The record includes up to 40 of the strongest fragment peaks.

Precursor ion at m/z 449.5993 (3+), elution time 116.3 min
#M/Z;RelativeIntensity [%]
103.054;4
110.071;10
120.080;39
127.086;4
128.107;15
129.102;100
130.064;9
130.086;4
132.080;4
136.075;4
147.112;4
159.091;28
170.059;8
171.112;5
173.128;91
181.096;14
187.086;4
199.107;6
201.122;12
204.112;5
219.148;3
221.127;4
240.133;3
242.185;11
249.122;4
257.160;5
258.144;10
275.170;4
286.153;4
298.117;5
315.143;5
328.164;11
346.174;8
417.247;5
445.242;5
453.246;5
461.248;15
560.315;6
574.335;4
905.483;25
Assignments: 120.080 (Imm-F), 129.102 (y1-H2O), 130.086 (y1-NH3), 147.112 (y1), 159.091 (Imm-W), 171.112 (int(PT-CO)), 173.128 (a2), 181.096 (int(PT-H2O)), 199.107 (int(PT)), 201.122 (b2), 221.127 (int(TF-CO)), 242.185 (int(LK)), 249.122 (int(TF)), 257.160 (y2-H2O), 258.144 (y2-NH3), 275.170 (y2), 286.153 (int(VW)), 315.143 (int(WQ)), 328.164 (int(PTF-H2O)), 346.174 (int(PTF)), 445.242 (int(PTFV)), 453.246 (y7(2+)), 461.248 (y3), 560.315 (y4), 905.483 (y7)
Match: SILKPTFVWQK
Estimated confidence: 99%
Modifications: none | Precursor error: +0.2 ppm | Matched intensity: 83% | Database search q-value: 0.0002 | Protein match: BMA-DIM-1 (bma-dim-1, A0A0K0J5A2) | Location: 131-141 | Stretches of unproven order: S1-I2, L3-K4, P5-F7

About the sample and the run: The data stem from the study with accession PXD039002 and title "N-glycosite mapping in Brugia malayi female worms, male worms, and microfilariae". Sample source (organism): Brugia malayi. Sample conditions: material: microfilariae; time: microfilariae; treatment: PNGase F deglycosylation in 18O water; extract: total tryptic peptides (no enrichment). For digestion, trypsin was used. Instrument = Q Exactive; fragmentation = HCD.